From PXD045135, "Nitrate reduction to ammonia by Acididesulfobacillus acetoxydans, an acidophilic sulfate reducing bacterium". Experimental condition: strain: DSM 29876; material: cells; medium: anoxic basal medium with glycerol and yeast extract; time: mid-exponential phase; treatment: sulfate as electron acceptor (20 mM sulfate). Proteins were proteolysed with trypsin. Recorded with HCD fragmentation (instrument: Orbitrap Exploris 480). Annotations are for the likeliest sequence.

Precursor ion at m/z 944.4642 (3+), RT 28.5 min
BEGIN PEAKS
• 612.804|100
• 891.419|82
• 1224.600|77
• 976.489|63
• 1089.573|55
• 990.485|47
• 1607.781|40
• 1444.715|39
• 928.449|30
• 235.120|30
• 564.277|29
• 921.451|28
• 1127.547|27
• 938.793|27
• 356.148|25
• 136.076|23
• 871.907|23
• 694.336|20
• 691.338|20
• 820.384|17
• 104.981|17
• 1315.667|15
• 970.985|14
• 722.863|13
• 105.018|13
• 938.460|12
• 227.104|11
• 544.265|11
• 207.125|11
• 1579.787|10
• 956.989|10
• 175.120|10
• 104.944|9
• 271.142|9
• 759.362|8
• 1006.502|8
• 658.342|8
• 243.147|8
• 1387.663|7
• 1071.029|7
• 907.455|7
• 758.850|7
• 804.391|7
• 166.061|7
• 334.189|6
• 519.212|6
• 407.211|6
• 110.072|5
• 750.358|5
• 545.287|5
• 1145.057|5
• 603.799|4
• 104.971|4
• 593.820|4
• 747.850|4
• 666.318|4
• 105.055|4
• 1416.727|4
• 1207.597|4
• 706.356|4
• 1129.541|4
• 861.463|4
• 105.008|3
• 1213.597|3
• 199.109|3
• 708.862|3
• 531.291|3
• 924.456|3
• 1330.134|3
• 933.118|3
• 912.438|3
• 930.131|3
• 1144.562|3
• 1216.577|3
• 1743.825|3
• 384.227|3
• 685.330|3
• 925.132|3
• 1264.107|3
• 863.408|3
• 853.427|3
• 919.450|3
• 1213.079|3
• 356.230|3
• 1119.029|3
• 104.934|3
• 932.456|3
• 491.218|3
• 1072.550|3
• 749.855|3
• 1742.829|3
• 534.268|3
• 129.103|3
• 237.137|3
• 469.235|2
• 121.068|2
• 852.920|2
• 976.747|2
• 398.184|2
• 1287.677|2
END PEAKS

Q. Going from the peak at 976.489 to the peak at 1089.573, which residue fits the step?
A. The match is leucine or isoleucine (L/I): gap 113.084, residue mass 113.084.

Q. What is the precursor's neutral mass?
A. 2830.371 Da, i.e. (m/z − 1.00728) × 3.

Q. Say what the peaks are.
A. 175.120 y1; 407.211 y3; 544.265 y4; 691.338 y5; 820.384 y6; 891.419 y7; 990.485 y8; 1127.547 y9; 564.277 y9++; 1224.600 y10; 612.804 y10++; 1387.663 y11; 694.336 y11++; 871.907 y14++; 928.449 y15++; 271.142 b4; 384.227 b5; 861.463 b9; 976.489 b10; 1089.573 b11; 545.287 b11++; 593.820 b12++; 1315.667 b13; 658.342 b13++; 1444.715 b14; 722.863 b14++; 1607.781 b15; 804.391 b15++; 852.920 b16++; 921.451 b17++; 970.985 b18++; 1006.502 b19++; 1071.029 b20++; 1144.562 b21++; 1213.079 b22++; 603.799 y10-H2O++; 685.330 y11-H2O++; 749.855 y12-H2O++; 919.450 y15-H2O++; 1072.550 b11-NH3; 912.438 b17-H2O++; 243.147 a4; 356.230 a5; 1287.677 a13; 1416.727 a14; 1579.787 a15; 938.460 precursor-H2O+++; 938.793 precursor-NH3+++; 199.109 internal PE-CO; 207.125 internal PH-CO; 227.104 internal PE; 235.120 internal PH; 237.137 internal HV; 334.189 internal PHV; 356.148 internal PEE; 398.184 internal YPH; 469.235 internal LPEE; 519.212 internal PEEY; 534.268 internal PHVAE; 110.072 imm(H); 136.076 imm(Y); 853.427 b16++ iso1; 1145.057 b21++ iso1

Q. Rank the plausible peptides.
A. GGGVIGRYTDLPEEYPHVAEFHTMR (prob. 99%)

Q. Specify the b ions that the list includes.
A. b4, b5, b9, b10, b11, b12, b13, b14, b15, b16, b17, b18, b19, b20, b21 and b22.

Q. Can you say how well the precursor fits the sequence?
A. From the calculated m/z, 944.4572, an error of +7.4 ppm follows.

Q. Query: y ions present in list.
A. y1, y3, y4, y5, y6, y7, y8, y9, y10, y11, y14 and y15.

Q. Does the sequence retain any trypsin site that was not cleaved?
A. 1 missed, following R7.